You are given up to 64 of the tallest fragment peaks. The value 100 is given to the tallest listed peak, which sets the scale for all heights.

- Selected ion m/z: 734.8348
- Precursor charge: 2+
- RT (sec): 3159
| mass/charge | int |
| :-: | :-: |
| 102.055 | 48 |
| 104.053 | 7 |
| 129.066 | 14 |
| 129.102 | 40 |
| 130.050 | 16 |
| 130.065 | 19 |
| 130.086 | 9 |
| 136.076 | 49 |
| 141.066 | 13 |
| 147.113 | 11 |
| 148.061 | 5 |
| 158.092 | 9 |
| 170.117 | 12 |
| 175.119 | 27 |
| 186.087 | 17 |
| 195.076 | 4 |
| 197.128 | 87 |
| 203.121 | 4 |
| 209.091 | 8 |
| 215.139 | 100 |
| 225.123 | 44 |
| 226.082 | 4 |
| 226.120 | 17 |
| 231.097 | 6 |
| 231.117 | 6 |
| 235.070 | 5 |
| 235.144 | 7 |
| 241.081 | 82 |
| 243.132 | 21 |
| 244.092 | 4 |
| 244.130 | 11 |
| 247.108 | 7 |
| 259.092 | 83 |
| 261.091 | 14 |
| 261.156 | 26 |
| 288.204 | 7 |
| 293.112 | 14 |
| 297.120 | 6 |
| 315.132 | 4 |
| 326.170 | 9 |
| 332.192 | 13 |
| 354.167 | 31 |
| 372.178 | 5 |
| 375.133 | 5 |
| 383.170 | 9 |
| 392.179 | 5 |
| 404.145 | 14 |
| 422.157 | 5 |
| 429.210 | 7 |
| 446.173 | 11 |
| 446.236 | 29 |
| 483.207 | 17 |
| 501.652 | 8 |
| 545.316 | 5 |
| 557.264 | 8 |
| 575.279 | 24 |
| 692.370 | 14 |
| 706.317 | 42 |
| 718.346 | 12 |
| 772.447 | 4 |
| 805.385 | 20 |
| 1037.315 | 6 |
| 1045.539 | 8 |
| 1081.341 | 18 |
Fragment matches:
* 147.113 = y1 +K
* 261.156 = y2 +N
* 332.192 = y3 +A
* 446.236 = y4 +N
* 575.279 = y5 +E
* 706.317 = y6 +M
* 805.385 = y7 +V
* 243.132 = b2 +EL
* 372.178 = b3 +E
* 129.102 = y1-H2O
* 130.086 = y1-NH3
* 244.130 = y2-NH3
* 429.210 = y4-NH3
* 557.264 = y5-H2O
* 225.123 = b2-H2O
* 354.167 = b3-H2O
* 483.207 = b4-H2O
* 102.055 = a1
* 215.139 = a2
* 158.092 = internal-NA-CO
* 186.087 = internal-NA
* 203.121 = internal-VM-CO
* 226.082 = internal-EN-H2O
* 231.097 = internal-EE-CO
* 231.117 = internal-VM
* 241.081 = internal-EE-H2O
* 244.092 = internal-EN
* 259.092 = internal-EE
* 261.091 = internal-ME
* 293.112 = internal-EY
* 297.120 = internal-ENA-H2O
* 315.132 = internal-ENA
* 375.133 = internal-MEN
* 392.179 = internal-EYV
* 404.145 = internal-EEY-H2O
* 422.157 = internal-EEY
* 446.173 = internal-MENA
* 104.053 = imm. M
* 136.076 = imm. Y
Possible sequences:
#1 ELEEYVMENANK 99%
Modifications: none
Precursor mass error: -0.1 ppm
Neutral mass: 1467.655 Da
Residues the ladder does not order: E1-L2, E4-Y5

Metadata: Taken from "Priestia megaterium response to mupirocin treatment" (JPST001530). In terms of species, the sample is from Priestia megaterium NBRC 15308 = ATCC 14581. Proteomic analysis of Priestia megaterium cells on a Q Exactive mass spectrometer. The sample: strain: NBRC 15308 (ATCC 14581). Proteolytic enzyme: trypsin. Spectrometer: Q Exactive.